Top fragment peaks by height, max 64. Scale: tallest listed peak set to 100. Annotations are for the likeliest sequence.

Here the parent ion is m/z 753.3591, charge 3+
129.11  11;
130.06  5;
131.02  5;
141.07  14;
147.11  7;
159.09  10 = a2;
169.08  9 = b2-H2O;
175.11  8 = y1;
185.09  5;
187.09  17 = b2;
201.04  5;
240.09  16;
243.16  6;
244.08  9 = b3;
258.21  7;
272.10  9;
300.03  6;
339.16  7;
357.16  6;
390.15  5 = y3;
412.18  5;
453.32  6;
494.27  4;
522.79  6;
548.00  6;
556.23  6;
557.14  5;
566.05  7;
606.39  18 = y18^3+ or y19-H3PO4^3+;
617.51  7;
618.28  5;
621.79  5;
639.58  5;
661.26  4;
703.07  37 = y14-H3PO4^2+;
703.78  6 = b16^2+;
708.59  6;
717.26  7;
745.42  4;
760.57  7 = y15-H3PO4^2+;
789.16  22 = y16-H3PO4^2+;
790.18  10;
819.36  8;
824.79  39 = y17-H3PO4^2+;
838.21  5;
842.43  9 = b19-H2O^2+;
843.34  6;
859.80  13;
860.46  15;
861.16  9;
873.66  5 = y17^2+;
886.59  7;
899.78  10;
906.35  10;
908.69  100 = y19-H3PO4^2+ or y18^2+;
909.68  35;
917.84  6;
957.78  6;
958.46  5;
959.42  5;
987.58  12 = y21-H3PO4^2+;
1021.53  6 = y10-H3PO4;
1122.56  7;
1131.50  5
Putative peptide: GEGTPAAGDGLGRPLGPTPS(ph)QSR (low, 50%); GEGTPAAGDGLGRPLGPT(ph)PSQSR (low, 40%); GEGTPAAGDGLGRPLGPTPSQS(ph)R (very low, 10%)
The site of the modification is ambiguous.
Source protein: Solute carrier family 12 member 2 (Slc12a2, P55012)
Residues: 55-77
Species: Mus musculus
Measured neutral mass: 2257.055 Da

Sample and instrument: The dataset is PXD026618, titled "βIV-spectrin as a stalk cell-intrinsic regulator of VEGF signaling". This sample is of Mus musculus origin. For these measurements the instrument was Orbitrap Fusion Lumos. Low-resolution MS/MS; allow 0.5 m/z on fragment masses.